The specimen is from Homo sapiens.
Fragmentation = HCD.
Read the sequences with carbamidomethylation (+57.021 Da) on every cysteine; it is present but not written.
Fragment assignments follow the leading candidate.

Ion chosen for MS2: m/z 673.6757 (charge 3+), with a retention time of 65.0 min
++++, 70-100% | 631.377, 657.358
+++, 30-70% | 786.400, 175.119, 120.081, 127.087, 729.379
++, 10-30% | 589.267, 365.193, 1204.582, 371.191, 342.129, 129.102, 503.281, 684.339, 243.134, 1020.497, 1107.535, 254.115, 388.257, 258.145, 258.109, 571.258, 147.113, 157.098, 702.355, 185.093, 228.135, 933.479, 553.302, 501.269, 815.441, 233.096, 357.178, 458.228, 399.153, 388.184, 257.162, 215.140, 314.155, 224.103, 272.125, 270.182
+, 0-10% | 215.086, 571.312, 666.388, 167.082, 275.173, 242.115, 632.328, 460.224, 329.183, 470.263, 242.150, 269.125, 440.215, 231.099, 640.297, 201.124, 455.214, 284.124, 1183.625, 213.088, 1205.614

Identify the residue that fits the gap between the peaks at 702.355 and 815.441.
The match is leucine or isoleucine (L/I): gap 113.086, residue mass 113.084.

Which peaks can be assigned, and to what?
y1+ +K	147.11
y2+ +Q	275.17
y3+ +L	388.26
y4+ +D	503.28
y5+ +E	632.33
y6+ +P	729.38
y6++	365.19
y7+ +G	786.40
y8+ +F	933.48
y9+ +S	1020.50
y10+ +S	1107.54
y11+ +P	1204.58
b2+ +MT	233.10
b4+ +VQ	460.22
b5+ +E	589.27
b6+ +L	702.36
b7+ +L	815.44
y1-H2O+	129.10
y2-H2O+	257.16
y2-NH3+	258.15
y8-H2O++	458.23
b2-H2O+	215.09
b3-H2O+	314.16
b5-H2O+	571.26
b6-H2O+	684.34
internal PSS-H2O	254.12
internal PSS	272.13
internal GPE	284.12
internal TVQ	329.18
internal PED	342.13
internal VQE	357.18
internal QEL	371.19
internal GPED	399.15
internal PEDL	455.21
internal VQEL	470.26
imm F	120.08

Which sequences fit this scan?
1) MTVQELLPSSFGPEDLQK (prob. 99%)

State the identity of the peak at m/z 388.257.
Assignment for m/z 388.257: y3+, i.e. the last 3 residues (LQK), charge 1+.

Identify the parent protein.
Cytidine deaminase (CDA, P32320), residues 127 to 144.

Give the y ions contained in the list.
y1, y2, y3, y4, y5, y6, y7, y8, y9, y10 and y11.

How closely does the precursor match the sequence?
The m/z should be 673.6750 in theory, so the error is +1.1 ppm.